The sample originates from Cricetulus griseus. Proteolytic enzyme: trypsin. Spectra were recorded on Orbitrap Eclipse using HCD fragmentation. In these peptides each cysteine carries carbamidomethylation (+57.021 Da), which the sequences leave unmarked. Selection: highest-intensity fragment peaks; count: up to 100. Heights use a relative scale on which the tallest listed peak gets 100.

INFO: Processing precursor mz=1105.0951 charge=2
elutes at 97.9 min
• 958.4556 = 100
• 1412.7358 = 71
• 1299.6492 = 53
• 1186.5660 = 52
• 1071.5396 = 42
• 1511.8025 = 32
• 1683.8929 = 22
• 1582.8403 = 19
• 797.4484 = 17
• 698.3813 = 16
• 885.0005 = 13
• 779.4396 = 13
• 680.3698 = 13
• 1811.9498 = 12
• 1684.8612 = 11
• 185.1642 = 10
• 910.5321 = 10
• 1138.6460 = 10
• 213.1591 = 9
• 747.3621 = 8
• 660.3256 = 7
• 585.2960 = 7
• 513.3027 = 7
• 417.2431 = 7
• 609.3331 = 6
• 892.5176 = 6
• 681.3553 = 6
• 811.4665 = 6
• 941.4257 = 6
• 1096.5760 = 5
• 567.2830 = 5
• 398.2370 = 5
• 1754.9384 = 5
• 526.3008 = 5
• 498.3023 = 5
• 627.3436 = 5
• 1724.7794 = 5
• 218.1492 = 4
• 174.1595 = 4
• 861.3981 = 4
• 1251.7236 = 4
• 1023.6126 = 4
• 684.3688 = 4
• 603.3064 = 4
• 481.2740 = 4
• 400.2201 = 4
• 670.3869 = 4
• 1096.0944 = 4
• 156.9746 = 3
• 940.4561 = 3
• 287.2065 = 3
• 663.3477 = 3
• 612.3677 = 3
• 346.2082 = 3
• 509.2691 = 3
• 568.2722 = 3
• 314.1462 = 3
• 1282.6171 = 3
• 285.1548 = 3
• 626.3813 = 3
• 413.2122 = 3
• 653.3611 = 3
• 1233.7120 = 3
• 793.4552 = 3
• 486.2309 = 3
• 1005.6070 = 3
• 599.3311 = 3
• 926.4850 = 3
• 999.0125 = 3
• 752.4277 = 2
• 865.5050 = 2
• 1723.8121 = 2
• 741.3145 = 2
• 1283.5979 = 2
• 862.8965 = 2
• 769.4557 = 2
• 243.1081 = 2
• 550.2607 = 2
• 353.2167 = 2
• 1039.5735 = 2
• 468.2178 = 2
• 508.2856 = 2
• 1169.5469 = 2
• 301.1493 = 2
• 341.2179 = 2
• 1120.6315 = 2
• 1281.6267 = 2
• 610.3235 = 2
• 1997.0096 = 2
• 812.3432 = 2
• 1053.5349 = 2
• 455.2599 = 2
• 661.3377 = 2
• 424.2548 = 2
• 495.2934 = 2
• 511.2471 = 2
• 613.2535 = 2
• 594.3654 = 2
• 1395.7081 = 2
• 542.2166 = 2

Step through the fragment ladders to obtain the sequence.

The precursor's neutral mass is 2208.176 Da, given m/z 1105.0951 and charge 2+.

y series from the C-terminal end, starting value H2O + H+ (19.018):
y2 218.1492: +199.1314 = a gap (could be A + K, in either order)
y3 346.2082: +128.0590 = Q
y4 417.2431: +71.0349 = A
y 603.3064: +186.0633 = a gap (could be W, or A + D, or E + G, in either order)
y 660.3256: +57.0192 = G
y 747.3621: +87.0365 = S
y 861.3981: +114.0360 = N
y 958.4556: +97.0575 = P
y 1071.5396: +113.0840 = L/I
y 1186.5660: +115.0264 = D
y 1299.6492: +113.0832 = L/I
y 1412.7358: +113.0866 = L/I
y 1511.8025: +99.0667 = V
y 1582.8403: +71.0378 = A
y 1683.8929: +101.0526 = T
y 1754.9384: +71.0455 = A
y 1811.9498: +57.0114 = G
Step from the final y ion to the whole peptide (MH+): 397.23 = a gap that this step does not resolve

With a proton (1.007) as the starting point, the b ladder from the N-terminus reads:
b2 213.1591: +212.1518 = a gap (could be L/I + V, in either order)
b4 398.2370: +185.0779 = a gap (could be A + N, or G + Q, in either order)
b5 455.2599: +57.0229 = G
b6 526.3008: +71.0409 = A
b7 627.3436: +101.0428 = T
b8 698.3813: +71.0377 = A
b9 797.4484: +99.0671 = V
b10 910.5321: +113.0837 = L/I
b11 1023.6126: +113.0805 = L/I
b12 1138.6460: +115.0334 = D
b13 1251.7236: +113.0776 = L/I

These steps get as far as {212.1518}{185.0779}GATAVLLDLPNSG{186.0633}AQ{199.1314}, leaving the gaps open. Mass does not tell L from I, so L stands for either.

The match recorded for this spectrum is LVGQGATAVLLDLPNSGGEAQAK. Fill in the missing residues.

LV accounts for the 212.1518 gap (calc. 212.152).
GQ accounts for the 185.0779 gap (calc. 185.080).
GE accounts for the 186.0633 gap (calc. 186.064).
AK accounts for the 199.1314 gap (calc. 199.132).
Its calculated mass is 2208.175 Da, and the precursor gives 2208.176.

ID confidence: 99%
Peak labels:
a2: 185.1642
b2: 213.1591
y2: 218.1492
internal GQG: 243.1081
internal VGQ: 285.1548
internal GATA: 301.1493
internal GQGA: 314.1462
y3: 346.2082
b4: 398.2370
y4-NH3: 400.2201
y4: 417.2431
b5: 455.2599
a6: 498.3023
b6-H2O: 508.2856
b6-NH3: 509.2691
b6: 526.3008
internal PNSGGE: 542.2166
y6-H2O: 585.2960
y6: 603.3064
b7-H2O: 609.3331
b7-NH3: 610.3235
b7: 627.3436
y7: 660.3256
a8: 670.3869
b8-H2O: 680.3698
b8-NH3: 681.3553
b8: 698.3813
y8: 747.3621
a9: 769.4557
b9-H2O: 779.4396
b9: 797.4484
y9: 861.3981
b10-H2O: 892.5176
b10: 910.5321
y10-H2O: 940.4561
y10-NH3: 941.4257
y10: 958.4556
y21++: 999.0125
b11-H2O: 1005.6070
b11: 1023.6126
y11-H2O: 1053.5349
y11: 1071.5396
prec-H2O++: 1096.0944
prec-NH3++: 1096.5760
b12-H2O: 1120.6315
b12: 1138.6460
y12-NH3: 1169.5469
y12: 1186.5660
b13-H2O: 1233.7120
b13: 1251.7236
y13-H2O: 1281.6267
y13-NH3: 1282.6171
y13: 1299.6492
y14-NH3: 1395.7081
y14: 1412.7358
y15: 1511.8025
y16: 1582.8403
y17: 1683.8929
y18: 1754.9384
y19: 1811.9498
y21: 1997.0096